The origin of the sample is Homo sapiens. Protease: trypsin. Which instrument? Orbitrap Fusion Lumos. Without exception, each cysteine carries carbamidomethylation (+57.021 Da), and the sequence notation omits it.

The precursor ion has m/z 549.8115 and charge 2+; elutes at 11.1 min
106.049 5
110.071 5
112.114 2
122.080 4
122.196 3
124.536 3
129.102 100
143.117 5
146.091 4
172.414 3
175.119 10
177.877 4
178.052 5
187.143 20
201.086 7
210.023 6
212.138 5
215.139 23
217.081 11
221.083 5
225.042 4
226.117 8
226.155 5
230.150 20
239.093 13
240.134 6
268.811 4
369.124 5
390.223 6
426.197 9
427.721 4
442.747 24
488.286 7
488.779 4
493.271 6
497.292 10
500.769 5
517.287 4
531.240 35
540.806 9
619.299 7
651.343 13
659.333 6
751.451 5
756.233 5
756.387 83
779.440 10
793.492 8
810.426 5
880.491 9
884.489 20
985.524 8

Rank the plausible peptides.
1. LTKPKPQAES, probability 99%

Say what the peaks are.
756.387 y7, 531.240 y5, 442.747 y8++, 215.139 b2, 884.489 y8, 230.150 int TK, 187.143 a2, 651.343 int PKPQAE, 217.081 y2-H2O, 497.292 b9++, 540.806 p-H2O++, 426.197 int PQAE, 226.117 int PQ, 793.492 b7, 985.524 y9, 488.286 b9-H2O++, 201.086 int AE, 659.333 y6, 493.271 y9++, 226.155 int KP, 212.138 int TK-H2O, 106.049 y1, 488.779 b9-NH3++

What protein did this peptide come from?
Pleiotrophin (PTN, P21246), residues 144 to 153.